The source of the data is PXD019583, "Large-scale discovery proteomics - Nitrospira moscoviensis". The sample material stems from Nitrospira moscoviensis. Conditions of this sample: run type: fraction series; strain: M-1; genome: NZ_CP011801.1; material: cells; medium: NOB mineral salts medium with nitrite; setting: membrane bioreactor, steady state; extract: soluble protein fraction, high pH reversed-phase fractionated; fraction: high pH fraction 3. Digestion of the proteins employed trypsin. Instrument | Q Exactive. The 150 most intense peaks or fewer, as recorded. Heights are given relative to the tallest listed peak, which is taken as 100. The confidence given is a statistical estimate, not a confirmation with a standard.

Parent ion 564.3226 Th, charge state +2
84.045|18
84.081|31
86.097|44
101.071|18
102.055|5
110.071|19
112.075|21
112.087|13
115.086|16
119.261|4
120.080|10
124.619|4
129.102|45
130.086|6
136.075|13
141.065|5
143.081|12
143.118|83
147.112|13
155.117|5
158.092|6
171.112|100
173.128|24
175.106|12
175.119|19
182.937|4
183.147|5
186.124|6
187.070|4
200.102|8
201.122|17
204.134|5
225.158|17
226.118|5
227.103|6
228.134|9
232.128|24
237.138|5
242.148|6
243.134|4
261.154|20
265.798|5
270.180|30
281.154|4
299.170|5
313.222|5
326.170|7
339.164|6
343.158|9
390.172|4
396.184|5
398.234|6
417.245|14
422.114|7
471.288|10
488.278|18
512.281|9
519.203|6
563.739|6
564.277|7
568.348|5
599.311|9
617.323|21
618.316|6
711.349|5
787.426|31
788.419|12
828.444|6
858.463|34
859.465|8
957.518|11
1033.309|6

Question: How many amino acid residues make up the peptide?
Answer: 12 amino acid residues.

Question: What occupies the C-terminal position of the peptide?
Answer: K = lysine.

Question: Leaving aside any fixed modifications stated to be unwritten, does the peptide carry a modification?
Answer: Yes, this peptide has formylation on K9.

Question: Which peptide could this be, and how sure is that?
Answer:
1. AVVAGIEAK(fo)GGK (prob. 0.90)

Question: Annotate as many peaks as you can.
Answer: b_2 171.112, a_2 143.118, y_1-H2O 129.102, immonium L/I 86.097, y_9 858.463, y_8 787.426, immonium K-NH3 84.081, b_3 270.180, y_6 617.323, y_3 261.154, immonium E-H2O 84.045, y_5 488.278, y_4 417.245, y_1 147.112, y_10 957.518, y_6-H2O 599.311, AK(fo) internal 228.134, y_9 M+1 859.465, b_5 398.234, AGI internal 242.148, y_1-NH3 130.086, y_2-H2O 186.124, y_2 204.134, immonium E 102.055, IE internal 243.134